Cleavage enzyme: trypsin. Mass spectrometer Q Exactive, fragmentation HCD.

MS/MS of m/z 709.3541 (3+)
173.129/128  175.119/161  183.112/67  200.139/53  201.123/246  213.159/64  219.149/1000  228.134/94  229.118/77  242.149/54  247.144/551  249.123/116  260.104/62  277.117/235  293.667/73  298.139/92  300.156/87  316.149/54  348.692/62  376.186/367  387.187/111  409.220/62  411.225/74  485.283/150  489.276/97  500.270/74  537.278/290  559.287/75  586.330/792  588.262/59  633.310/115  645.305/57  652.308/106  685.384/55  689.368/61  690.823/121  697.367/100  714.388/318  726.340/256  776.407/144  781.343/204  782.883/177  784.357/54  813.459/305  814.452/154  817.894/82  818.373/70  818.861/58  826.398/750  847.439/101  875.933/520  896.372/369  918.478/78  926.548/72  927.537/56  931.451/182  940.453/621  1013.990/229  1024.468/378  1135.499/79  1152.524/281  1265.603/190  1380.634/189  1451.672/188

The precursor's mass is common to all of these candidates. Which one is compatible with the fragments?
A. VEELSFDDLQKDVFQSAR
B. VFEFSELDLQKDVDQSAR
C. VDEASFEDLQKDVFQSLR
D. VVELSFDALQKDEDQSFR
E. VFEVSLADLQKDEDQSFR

Result: E, VFEVSLADLQKDEDQSFR. Matches among the b and y ions: 3 for A, 7 for B, 2 for C, 13 for D and 21 for E.

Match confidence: high
Peak annotations:
int. SL-CO: 173.13
y1: 175.12
int. SL-H2O: 183.11
int. SL: 201.12
a2: 219.15
int. EV: 229.12
int. LQ: 242.15
b2: 247.14
int. FE-CO: 249.12
int. FE: 277.12
int. EVS-H2O: 298.14
int. LAD: 300.16
int. EVS: 316.15
b3: 376.19
int. SLAD: 387.19
y3: 409.22
y4: 537.28
y10(2+): 633.31
y5: 652.31
y11(2+): 690.82
y12(2+): 726.34
y6: 781.34
y13(2+): 782.88
y14(2+): 826.40
y15(2+): 875.93
y7: 896.37
y16-H2O(2+): 931.45
y16(2+): 940.45
y17(2+): 1013.99
y8: 1024.47
y9-NH3: 1135.50
y9: 1152.52
y10: 1265.60
y11: 1380.63
y12: 1451.67